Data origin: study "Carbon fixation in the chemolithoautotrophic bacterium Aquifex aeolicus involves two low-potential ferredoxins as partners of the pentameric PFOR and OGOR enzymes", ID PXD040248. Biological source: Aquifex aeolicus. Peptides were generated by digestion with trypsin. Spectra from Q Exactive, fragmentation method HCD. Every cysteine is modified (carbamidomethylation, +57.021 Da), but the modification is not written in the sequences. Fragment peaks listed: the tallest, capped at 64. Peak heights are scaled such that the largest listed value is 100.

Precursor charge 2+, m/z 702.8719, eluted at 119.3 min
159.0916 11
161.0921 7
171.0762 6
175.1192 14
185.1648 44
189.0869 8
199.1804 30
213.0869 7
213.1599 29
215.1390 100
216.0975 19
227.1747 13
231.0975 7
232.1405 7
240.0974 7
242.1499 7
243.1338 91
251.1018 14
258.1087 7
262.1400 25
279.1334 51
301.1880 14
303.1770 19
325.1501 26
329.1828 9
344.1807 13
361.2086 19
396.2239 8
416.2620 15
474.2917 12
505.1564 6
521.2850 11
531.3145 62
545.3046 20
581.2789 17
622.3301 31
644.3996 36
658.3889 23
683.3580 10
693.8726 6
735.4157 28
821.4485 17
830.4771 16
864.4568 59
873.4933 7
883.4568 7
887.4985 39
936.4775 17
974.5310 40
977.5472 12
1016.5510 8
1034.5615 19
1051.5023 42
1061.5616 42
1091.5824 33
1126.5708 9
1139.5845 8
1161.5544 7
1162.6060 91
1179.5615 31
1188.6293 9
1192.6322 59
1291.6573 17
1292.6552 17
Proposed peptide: IETSSGWIGLVDK
ID confidence: secure
Mods: none
Formula: C63H101N15O21
Calculated monoisotopic mass: 1403.7296 Da
Mass error: -0.3 ppm
Matched intensity: 49%
Species: Aquifex aeolicus
Measured neutral mass: 1403.729 Da
Order taken from the database: D12-K13
Peak labels:
159.0916 11 immonium W
161.0921 7 internal TS-CO
171.0762 6 internal TS-H2O
175.1192 14 unknown
185.1648 44 internal LV-CO
189.0869 8 internal TS
199.1804 30 unknown
213.0869 7 internal ET-H2O
213.1599 29 internal LV
215.1390 100 a2
216.0975 19 unknown
227.1747 13 unknown
231.0975 7 internal ET
232.1405 7 unknown
240.0974 7 unknown
242.1499 7 unknown
243.1338 91 b2
251.1018 14 unknown
258.1087 7 unknown
262.1400 25 y2
279.1334 51 unknown
301.1880 14 unknown
303.1770 19 unknown
325.1501 26 unknown
329.1828 9 unknown
344.1807 13 b3
361.2086 19 y3
396.2239 8 unknown
416.2620 15 unknown
474.2917 12 y4
505.1564 6 unknown
521.2850 11 unknown
531.3145 62 y5
545.3046 20 unknown
581.2789 17 unknown
622.3301 31 unknown
644.3996 36 y6
658.3889 23 unknown
683.3580 10 unknown
693.8726 6 precursor-H2O++
735.4157 28 unknown
821.4485 17 unknown
830.4771 16 y7
864.4568 59 unknown
873.4933 7 unknown
883.4568 7 unknown
887.4985 39 y8
936.4775 17 unknown
974.5310 40 y9
977.5472 12 unknown
1016.5510 8 unknown
1034.5615 19 unknown
1051.5023 42 unknown
1061.5616 42 y10
1091.5824 33 unknown
1126.5708 9 unknown
1139.5845 8 unknown
1161.5544 7 unknown
1162.6060 91 y11
1179.5615 31 unknown
1188.6293 9 unknown
1192.6322 59 unknown
1291.6573 17 y12
1292.6552 17 unknown
Likely also present: LLQDDYLEIAGR, 2+, precursor 703.37. Ions: y1 175.1192, b2 227.1747, y2 232.1405, y3 303.1770, y4 416.2620, y5 545.3046, y6 658.3889, y7 821.4485, y8 936.4775, y9 1051.5023, y10 1179.5615, y11 1292.6552